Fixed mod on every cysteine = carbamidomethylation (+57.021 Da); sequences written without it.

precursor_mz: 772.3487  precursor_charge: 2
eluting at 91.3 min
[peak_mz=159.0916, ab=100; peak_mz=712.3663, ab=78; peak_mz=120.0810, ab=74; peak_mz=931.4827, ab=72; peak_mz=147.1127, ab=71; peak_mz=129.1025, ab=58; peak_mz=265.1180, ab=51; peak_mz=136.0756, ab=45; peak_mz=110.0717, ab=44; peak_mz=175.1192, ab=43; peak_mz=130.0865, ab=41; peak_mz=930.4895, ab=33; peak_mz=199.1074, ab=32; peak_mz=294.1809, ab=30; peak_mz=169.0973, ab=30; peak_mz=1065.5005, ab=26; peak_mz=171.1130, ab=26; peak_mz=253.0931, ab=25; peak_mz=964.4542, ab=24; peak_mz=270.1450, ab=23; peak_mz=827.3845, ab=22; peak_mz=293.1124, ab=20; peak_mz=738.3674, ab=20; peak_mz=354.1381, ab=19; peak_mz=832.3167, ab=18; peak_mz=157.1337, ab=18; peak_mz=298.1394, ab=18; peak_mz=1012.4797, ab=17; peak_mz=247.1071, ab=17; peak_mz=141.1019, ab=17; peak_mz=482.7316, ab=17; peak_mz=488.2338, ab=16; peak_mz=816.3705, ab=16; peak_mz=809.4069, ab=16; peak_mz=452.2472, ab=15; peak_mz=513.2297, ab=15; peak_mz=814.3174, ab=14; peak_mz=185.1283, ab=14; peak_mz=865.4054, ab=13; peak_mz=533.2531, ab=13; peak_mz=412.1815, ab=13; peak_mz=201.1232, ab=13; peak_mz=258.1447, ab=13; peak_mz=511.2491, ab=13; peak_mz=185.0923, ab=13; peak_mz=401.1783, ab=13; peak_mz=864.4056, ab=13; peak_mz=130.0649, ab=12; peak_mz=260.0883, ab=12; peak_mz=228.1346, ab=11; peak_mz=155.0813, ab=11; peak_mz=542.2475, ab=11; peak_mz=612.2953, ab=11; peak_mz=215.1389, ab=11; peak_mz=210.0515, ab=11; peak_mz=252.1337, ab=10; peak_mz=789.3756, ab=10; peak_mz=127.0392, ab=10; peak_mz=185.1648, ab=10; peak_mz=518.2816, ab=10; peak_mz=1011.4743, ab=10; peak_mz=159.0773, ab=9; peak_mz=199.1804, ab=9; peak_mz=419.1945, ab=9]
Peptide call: EYWTHDPYSAFK [high, 99%]
Modifications: none; Elemental formula: C74H94N16O21; Mass error: +3.2 ppm; Explained intensity: 54%; Bonds covered: 8 of 11; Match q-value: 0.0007; From protein: N-acyl-aliphatic-L-amino acid amidohydrolase (C06A6.4, Q5WRS4); Organism: Caenorhabditis elegans; Stretches of unproven order: E1-Y2, P7-Y8, S9-A10
Peak identities: 110.07: immonium H | 120.08: immonium F | 129.10: y1-H2O | 130.09: y1-NH3 | 136.08: immonium Y | 147.11: y1 | 159.08: SA internal | 159.09: immonium W | 253.09: HD internal | 265.12: a2 | 293.11: b2 | 294.18: y2 | 354.14: THD internal | 419.19: PYSA internal | 452.25: y4 | 482.73: y8^2+ | 533.25: y9^2+ | 712.37: y6 | 814.32: b6-H2O | 827.38: y7 | 832.32: b6 | 964.45: y8 | 1065.50: y9

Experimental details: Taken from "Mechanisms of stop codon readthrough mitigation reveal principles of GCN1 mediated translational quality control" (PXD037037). Organisms in this study: Caenorhabditis elegans and Homo sapiens. Proteins were proteolysed with trypsin. Recorded with HCD fragmentation (instrument: Q Exactive HF).